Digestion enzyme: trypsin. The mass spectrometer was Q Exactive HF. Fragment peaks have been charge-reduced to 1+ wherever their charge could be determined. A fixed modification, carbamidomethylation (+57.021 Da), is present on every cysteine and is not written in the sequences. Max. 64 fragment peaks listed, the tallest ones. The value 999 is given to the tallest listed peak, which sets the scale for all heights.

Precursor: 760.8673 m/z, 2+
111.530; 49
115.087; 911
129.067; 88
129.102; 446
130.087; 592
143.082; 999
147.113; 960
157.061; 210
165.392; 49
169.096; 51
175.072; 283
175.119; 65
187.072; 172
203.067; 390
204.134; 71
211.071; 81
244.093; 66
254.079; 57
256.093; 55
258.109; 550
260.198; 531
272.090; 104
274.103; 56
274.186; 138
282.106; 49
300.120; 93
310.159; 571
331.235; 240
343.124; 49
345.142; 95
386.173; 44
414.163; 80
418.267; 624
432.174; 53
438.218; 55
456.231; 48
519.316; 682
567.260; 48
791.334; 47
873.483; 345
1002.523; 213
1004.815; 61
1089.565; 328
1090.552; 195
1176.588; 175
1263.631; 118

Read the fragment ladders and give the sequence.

The precursor, m/z 760.8673 with charge state 2+, has neutral mass 1519.720 Da.

y ladder from the C-terminus, baseline water + proton = 19.018:
y1 147.113: +128.095 = K
y2 260.198: +113.085 = L/I
y3 331.235: +71.037 = A
y4 418.267: +87.032 = S
y5 519.316: +101.049 = T
y6 873.483: +354.167 = K(+226.08)
y7 1002.523: +129.040 = E
y8 1089.565: +87.042 = S
y9 1176.588: +87.023 = S
y10 1263.631: +87.043 = S
Going from the last y ion to the whole peptide (MH+): 257.10 = a mass that would fit C(+57.02) + P, or E + Q

Take a proton (1.007) as the start and read the b series from the N-terminus:
b2 143.082: +142.075 = maybe A + A
b3 258.109: +115.027 = D
b4 345.142: +87.033 = S
b5 432.174: +87.032 = S

So far the sequence reads [142.075 Da]DSSSEK[Biotin]TSALK, with masses in place of the unread parts. L is written for L/I.

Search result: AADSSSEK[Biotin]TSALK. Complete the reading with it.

AA weighs 142.074, for the gap of 142.075.
Whole peptide: calculated 1519.719 Da, measured 1519.720.

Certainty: fairly confident, 90%
Peak annotations: 147.113: y1, 260.198: y2, 331.235: y3, 418.267: y4, 519.316: y5, 873.483: y6, 1002.523: y7, 1089.565: y8, 1176.588: y9, 1263.631: y10, 143.082: b2, 258.109: b3, 345.142: b4, 432.174: b5, 129.102: y1-H2O, 130.087: y1-NH3, 414.163: b5-H2O, 115.087: a2, 157.061: internal SS-H2O, 175.072: internal SS, 187.072: internal AD, 203.067: internal DS, 256.093: internal ADS-H2O, 274.103: internal ADS, 438.218: internal K[Biotin]T-H2O, 456.231: internal K[Biotin]T